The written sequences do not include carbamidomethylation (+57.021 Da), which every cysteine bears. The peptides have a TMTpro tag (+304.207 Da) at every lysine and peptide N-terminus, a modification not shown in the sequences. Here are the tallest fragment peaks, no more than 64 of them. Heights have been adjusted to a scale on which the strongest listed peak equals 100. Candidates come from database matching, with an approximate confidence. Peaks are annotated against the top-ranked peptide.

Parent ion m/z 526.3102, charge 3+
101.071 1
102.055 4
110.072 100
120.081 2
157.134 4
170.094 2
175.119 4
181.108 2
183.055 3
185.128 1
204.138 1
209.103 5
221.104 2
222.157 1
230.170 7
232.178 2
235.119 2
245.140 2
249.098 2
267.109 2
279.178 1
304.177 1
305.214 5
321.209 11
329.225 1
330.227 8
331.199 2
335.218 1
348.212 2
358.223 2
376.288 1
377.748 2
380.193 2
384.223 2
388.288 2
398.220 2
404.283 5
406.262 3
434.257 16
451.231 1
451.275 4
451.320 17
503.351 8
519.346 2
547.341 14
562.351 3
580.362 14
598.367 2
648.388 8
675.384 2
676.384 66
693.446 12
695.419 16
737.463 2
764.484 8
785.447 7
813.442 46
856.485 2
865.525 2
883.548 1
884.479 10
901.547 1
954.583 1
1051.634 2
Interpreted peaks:
451.320,y1 +K
580.362,y2 +E
693.446,y3 +L
764.484,y4 +A
901.547,y5 +H
451.275,y5++
434.257,b1 +E
547.341,b2 +L
676.384,b3 +E
813.442,b4 +H
884.479,b5 +A
562.351,y2-H2O
398.220,b4-H2O++
406.262,a1
519.346,a2
648.388,a3
785.447,a4
856.485,a5
157.134,int. AL-CO
181.108,int. HA-CO
185.128,int. AL
209.103,int. HA
249.098,int. EH-H2O
267.109,int. EH
380.193,int. LEH
451.231,int. LEHA
102.055,E immonium
110.072,H immonium
305.214,tag ion
Assignment: ELEHALEK (0.99)
PTMs: only the fixed ones
Intensity explained: 77%
Taxon: Homo sapiens
Residues the ladder does not order: none

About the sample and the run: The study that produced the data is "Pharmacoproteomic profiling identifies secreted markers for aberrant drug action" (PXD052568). Sample: Homo sapiens. The proteins underwent trypsin digestion.